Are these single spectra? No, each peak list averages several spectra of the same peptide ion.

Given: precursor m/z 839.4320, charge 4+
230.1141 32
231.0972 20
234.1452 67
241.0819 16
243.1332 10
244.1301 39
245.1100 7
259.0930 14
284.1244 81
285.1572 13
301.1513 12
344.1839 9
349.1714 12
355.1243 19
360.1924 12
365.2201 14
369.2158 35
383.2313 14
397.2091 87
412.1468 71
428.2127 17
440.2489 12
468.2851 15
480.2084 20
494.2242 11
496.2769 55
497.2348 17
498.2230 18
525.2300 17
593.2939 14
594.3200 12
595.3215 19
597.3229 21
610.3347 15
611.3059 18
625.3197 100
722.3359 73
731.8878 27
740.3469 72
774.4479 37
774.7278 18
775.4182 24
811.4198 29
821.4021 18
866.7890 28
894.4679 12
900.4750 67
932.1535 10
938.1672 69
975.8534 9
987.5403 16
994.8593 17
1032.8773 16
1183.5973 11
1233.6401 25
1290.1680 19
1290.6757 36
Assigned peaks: 234.1452 [y2 +SK] | 349.1714 [y3 +D] | 775.4182 [y14^2] | 774.7278 [y21^3] | 866.7890 [y23^3 +YI] | 900.4750 [y24^3 +T] | 938.1672 [y25^3 +L] | 975.8534 [y26^3 +L] | 994.8593 [y27^3 +G] | 1032.8773 [y28^3 +N] | 259.0930 [b2 +EE] | 1290.6757 [y23-18^2] | 241.0819 [b2-18] | 355.1243 [b3-18] | 412.1468 [b4-18] | 525.2300 [b5-18] | 740.3469 [b7-17] | 231.0972 [a2] | 244.1301 [internal-SGV] | 285.1572 [internal-NGL]
Candidate sequences:
1. EENGLLTYIGTRLDTEESGVALREVFLDSK | 90%
Molecular formula: C146H236N38O52 | Explained intensity: 40% | Backbone bonds with an ion: 10 of 29 | Source protein: RNA polymerase-associated protein RapA (rapA, P60240) | Residues whose order the peaks leave open: Y8-I9, G10-E16, E17-L27, S29-K30

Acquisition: Sample origin: Escherichia coli. Note that fragmentation was by HCD.